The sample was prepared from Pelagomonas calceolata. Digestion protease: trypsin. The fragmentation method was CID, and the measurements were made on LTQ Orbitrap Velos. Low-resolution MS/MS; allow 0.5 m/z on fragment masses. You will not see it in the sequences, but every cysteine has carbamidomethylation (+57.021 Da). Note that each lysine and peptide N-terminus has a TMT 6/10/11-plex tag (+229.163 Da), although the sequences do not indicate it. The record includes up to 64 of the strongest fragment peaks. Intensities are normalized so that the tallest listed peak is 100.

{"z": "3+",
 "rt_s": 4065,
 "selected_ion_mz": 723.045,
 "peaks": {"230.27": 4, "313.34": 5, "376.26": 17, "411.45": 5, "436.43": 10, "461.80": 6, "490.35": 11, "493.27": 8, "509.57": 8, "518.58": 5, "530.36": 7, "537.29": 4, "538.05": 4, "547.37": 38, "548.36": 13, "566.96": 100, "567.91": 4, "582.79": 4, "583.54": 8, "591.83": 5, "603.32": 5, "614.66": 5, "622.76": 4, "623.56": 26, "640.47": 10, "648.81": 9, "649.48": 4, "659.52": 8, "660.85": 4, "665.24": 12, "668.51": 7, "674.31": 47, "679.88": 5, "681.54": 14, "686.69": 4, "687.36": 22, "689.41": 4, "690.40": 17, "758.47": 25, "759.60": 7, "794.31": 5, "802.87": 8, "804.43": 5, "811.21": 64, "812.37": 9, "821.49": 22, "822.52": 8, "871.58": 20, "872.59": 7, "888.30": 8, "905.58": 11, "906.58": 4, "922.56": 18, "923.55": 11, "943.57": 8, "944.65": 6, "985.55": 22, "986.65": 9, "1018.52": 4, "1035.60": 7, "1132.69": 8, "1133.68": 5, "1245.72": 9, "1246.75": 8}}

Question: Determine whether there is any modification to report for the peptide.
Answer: No modification to report.

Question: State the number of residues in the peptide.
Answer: Residue count: 15.

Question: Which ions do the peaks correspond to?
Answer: {"376.26": "y1 +K", "490.35": "y2 +N", "547.37": "y3 +G", "821.49": "y5 +NC", "411.45": "y5++", "922.56": "y6 +T", "461.80": "y6++", "1035.60": "y7 +L", "518.58": "y7++", "591.83": "y8++ +F", "648.81": "y9++ +N", "758.47": "b5", "871.58": "b6 +I", "436.43": "b6++", "985.55": "b7 +N", "493.27": "b7++", "1132.69": "b8 +F", "566.96": "b8++", "1245.72": "b9 +L", "623.56": "b9++", "674.31": "b10++ +T", "811.21": "b12++ +NC", "530.36": "y3-NH3", "689.41": "y4-H2O", "690.40": "y4-NH3", "804.43": "y5-NH3", "1018.52": "y7-NH3", "548.36": "y3 iso1", "759.60": "b5 iso1", "822.52": "y5 iso1", "872.59": "b6 iso1", "923.55": "y6 iso1", "986.65": "b7 iso1", "1133.68": "b8 iso1", "1246.75": "b9 iso1"}

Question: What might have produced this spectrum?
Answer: ADQDVINFLTNCGNK (confidence 99%)

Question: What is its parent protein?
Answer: Calmodulin (PECAL_4P26370, A0A8J2X0P9), residues 1092 to 1106.

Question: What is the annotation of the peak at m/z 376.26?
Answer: That peak, m/z 376.26, is y1: the last residue (K), charge 1+.

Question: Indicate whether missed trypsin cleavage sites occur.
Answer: No site was missed.

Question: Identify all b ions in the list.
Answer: b5, b6, b7, b8, b9, b10 and b12.